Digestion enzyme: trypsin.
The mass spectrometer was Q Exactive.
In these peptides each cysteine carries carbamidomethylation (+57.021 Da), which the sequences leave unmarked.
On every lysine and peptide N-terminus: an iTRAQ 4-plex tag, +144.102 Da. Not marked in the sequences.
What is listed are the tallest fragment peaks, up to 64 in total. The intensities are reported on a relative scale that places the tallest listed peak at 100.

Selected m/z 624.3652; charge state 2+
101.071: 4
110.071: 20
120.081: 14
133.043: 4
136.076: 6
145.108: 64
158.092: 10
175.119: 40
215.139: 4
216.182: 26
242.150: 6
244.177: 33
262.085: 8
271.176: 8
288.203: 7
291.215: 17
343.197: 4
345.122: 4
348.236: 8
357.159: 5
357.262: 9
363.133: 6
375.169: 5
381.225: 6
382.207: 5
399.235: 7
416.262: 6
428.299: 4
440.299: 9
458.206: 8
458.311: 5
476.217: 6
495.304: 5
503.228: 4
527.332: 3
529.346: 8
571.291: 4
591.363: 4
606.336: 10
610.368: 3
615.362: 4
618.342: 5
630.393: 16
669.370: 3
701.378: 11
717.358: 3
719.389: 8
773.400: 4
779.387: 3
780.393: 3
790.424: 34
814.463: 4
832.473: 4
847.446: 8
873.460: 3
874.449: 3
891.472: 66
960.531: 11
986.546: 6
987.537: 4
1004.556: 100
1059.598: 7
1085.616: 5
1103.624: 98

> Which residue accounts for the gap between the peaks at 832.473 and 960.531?
The observed gap, 128.058, agrees with the residue mass of glutamine (Q), 128.059.

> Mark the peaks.
  175.119 y1 +R
  288.203 y2 +L
  416.262 y3 +Q
  529.346 y4 +L
  630.393 y5 +T
  790.424 y6 +C
  891.472 y7 +T
  1004.556 y8 +L
  244.177 b1 +V
  357.262 b2 +L
  458.311 b3 +T
  618.342 b4 +C
  719.389 b5 +T
  832.473 b6 +L
  960.531 b7 +Q
  158.092 y1-NH3
  271.176 y2-NH3
  399.235 y3-NH3
  773.400 y6-NH3
  873.460 y7-H2O
  874.449 y7-NH3
  986.546 y8-H2O
  987.537 y8-NH3
  440.299 b3-H2O
  701.378 b5-H2O
  814.463 b6-H2O
  216.182 a1
  615.362 parent-H2O 2+
  215.139 int(LT)
  242.150 int(LQ)
  262.085 int(TC)
  343.197 int(TLQ)
  345.122 int(TCT-H2O)
  357.159 int(LTC-H2O)
  363.133 int(TCT)
  375.169 int(LTC)
  476.217 int(LTCT)
  503.228 int(CTLQ)
  101.071 imm. Q
  133.043 imm. C(cam)
  145.108 cleaved tag

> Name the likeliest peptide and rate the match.
VLTCTLQLR
Probability correct: 99%

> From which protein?
Pyridoxal-dependent decarboxylase domain-containing protein 1 (Pdxdc1, Q99K01), residues 488 to 496.

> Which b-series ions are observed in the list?
b1, b2, b3, b4, b5, b6 and b7.

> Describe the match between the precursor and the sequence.
That is an error of -2.5 ppm, since the calculated m/z is 624.3667.